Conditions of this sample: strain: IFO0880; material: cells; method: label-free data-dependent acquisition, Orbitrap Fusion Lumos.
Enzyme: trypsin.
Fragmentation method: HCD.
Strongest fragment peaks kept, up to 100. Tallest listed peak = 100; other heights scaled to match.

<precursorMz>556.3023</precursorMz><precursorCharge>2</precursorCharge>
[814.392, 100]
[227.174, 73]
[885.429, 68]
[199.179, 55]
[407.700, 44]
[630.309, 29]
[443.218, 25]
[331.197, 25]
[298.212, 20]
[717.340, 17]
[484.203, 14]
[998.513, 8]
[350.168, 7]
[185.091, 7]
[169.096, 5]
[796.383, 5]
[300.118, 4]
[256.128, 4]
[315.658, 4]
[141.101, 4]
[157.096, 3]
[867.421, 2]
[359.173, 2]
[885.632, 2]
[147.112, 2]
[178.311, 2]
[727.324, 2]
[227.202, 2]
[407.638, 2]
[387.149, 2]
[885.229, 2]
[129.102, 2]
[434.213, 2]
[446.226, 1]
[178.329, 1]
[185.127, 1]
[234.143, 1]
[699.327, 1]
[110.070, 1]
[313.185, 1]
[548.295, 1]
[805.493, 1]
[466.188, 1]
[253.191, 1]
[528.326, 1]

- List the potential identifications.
  ILAPSPSDPSK 0.99

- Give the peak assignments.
  814.392 [y8], 227.174 [b2], 885.429 [y9], 199.179 [a2], 407.700 [y8++], 630.309 [y6], 443.218 [y9++], 331.197 [y3], 298.212 [b3], 717.340 [y7], 484.203 [internal PSPSD], 998.513 [y10], 350.168 [y7-H2O++], 185.091 [internal PS], 169.096 [internal AP], 796.383 [y8-H2O], 300.118 [internal PSD], 256.128 [internal APS], 315.658 [y6++], 141.101 [internal AP-CO], 157.096 [internal PS-CO], 867.421 [y9-H2O], 359.173 [y7++], 147.112 [y1], 387.149 [internal SPSD], 129.102 [y1-H2O], 434.213 [y9-H2O++], 446.226 [y4], 185.127 [internal LA], 234.143 [y2], 699.327 [y7-H2O], 313.185 [y3-H2O]

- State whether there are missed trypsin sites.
  No missed sites.

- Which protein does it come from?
  Lactonase, 7-bladed beta-propeller-domain containing protein (FGENESH: predicted gene_5.336, A0A0K3CEF4, Rhodotorula toruloides), residues 179 to 189.

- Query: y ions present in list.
  y1, y2, y3, y4, y6, y7, y8, y9 and y10.